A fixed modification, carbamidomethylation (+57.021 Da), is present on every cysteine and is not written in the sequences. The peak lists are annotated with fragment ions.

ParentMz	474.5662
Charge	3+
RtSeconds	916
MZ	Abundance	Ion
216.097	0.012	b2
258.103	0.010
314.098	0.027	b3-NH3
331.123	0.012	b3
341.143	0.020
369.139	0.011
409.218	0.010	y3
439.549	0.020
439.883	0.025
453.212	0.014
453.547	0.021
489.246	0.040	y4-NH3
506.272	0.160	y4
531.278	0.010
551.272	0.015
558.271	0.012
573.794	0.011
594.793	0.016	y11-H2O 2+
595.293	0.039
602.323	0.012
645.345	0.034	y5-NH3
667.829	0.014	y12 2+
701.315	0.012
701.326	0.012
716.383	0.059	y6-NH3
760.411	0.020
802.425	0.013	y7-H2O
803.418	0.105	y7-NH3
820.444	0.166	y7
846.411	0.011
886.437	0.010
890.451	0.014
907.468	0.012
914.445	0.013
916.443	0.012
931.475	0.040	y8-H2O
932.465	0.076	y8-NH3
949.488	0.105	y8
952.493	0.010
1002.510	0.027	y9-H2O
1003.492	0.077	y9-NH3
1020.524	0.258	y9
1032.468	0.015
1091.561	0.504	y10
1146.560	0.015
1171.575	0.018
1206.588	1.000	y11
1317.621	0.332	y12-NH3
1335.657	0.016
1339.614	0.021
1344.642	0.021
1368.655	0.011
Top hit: SQDAAESARPYAR (almost certain, 99%)
PTMs: none
Calculated mass: 1420.6695 Da
Measured neutral mass: 1420.677 Da
Residues the ladder does not order: S7-R9, Y11-R13

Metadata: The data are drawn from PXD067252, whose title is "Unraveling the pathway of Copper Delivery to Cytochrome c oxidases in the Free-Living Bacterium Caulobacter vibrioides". Sample origin: Caulobacter vibrioides NA1000. Washed cell pellets lysed by pressure disruption with 0.01% SDS; FASP with DTT/iodoacetamide and overnight trypsin digestion; nanoElute C18 25 cm nano-LC coupled to timsTOF Pro, DDA-PASEF, Mascot search. Recorded for this sample: strain: NA1000; material: whole cells. For digestion, trypsin was used. Spectra were acquired on timsTOF Pro.